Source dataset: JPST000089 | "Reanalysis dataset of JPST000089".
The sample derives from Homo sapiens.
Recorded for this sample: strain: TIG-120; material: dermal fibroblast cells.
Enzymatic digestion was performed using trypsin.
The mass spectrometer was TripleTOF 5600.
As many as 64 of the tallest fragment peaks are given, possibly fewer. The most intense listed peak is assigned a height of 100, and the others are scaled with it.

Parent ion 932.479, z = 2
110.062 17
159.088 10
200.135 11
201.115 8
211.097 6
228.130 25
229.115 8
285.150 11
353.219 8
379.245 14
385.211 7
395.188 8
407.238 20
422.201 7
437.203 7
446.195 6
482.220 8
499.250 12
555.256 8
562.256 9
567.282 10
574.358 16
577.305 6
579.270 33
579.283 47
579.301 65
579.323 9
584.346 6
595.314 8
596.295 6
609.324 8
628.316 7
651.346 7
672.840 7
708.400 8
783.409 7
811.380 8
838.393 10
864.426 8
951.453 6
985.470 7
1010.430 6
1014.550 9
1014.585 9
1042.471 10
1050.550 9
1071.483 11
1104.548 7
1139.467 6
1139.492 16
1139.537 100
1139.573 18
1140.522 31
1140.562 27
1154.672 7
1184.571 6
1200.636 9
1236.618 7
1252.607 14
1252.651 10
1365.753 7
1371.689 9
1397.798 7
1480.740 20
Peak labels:
* 200.14 = a2
* 228.13 = b2
* 285.15 = b3
* 482.22 = b5-NH3
* 499.25 = b5
* 562.26 = y5-NH3
* 579.28 = y5
* 595.31 = b6-NH3
* 708.40 = b7-NH3
* 1042.47 = y9
* 1139.49 = y10
* 1252.61 = y11
Likeliest peptide: NLGVDLLPGYQDPYSGR (90%)
Calculated mass: 1862.9163 Da | Explained intensity: 21% | Bonds covered: 7 of 16 | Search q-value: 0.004 | Protein's organism: Homo sapiens | Neutral mass: 1862.943 Da | Order taken from the database: N1-L2, V4-D5, G9-D12, P13-R17